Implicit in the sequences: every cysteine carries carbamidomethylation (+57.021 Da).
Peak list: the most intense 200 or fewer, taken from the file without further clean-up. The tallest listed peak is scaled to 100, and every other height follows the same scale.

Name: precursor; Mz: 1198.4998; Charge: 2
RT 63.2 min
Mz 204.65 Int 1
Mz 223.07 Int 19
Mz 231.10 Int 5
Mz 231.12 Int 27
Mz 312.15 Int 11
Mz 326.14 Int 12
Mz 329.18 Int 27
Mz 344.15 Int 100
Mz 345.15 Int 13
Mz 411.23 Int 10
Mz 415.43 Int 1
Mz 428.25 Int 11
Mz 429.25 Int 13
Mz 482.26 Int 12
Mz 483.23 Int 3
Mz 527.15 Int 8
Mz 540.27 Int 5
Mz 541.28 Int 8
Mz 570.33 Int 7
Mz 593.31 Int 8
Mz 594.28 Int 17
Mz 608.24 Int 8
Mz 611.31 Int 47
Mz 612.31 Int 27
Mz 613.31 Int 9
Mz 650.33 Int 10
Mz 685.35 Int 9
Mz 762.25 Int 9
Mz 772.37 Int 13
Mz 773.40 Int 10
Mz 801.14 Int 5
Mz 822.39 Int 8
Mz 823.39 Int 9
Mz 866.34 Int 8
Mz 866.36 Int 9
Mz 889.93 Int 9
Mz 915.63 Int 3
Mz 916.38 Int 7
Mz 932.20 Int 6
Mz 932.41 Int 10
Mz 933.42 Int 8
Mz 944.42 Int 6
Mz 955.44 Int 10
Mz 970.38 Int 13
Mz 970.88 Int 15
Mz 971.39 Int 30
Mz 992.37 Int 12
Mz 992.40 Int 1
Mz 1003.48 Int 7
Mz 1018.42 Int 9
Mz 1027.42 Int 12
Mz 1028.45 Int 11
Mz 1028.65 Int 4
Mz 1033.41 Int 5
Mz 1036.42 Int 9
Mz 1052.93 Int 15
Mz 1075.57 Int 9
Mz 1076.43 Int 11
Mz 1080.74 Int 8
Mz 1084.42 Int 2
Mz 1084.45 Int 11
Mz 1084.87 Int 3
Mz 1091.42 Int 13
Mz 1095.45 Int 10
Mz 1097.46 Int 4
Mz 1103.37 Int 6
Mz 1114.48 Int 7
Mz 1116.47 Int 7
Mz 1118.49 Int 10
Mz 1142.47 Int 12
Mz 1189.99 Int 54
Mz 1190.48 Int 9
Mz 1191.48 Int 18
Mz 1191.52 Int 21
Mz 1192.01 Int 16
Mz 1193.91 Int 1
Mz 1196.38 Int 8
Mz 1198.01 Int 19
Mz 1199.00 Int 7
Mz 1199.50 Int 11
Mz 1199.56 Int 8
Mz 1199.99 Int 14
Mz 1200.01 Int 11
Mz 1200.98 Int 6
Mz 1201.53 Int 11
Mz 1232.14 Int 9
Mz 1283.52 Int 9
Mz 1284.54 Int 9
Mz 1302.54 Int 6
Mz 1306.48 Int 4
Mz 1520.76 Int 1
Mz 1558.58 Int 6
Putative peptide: NLTPNAPNMCGMYCSDLLNPN
Confidence in the match: fairly high
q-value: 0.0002; Measured neutral mass: 2394.985 Da; Order taken from the database: N1-T3, P4-N5, P7-N8, M9-C10, G11-Y13, N19-N21
What each peak is: 344.15 (y3), 570.33 (y5), 685.35 (y6), 772.37 (y7), 932.41 (y8), 1283.52 (y11), 329.18 (b3), 540.27 (b5), 611.31 (b6), 822.39 (b8), 326.14 (y3-18), 312.15 (b3-17), 594.28 (b6-17), 1095.45 (b10-18), 1189.99 (parent-17^2), 612.31 (b6 M+1), 613.31 (b6 M+2), 1190.48 (parent-17^2 M+1)

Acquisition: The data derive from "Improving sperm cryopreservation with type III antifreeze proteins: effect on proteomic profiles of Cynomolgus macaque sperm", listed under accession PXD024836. Conditions of this sample: organism: Macaca fascicularis; material: sperm. Digestion of the proteins employed trypsin. The spectra were recorded on timsTOF Pro.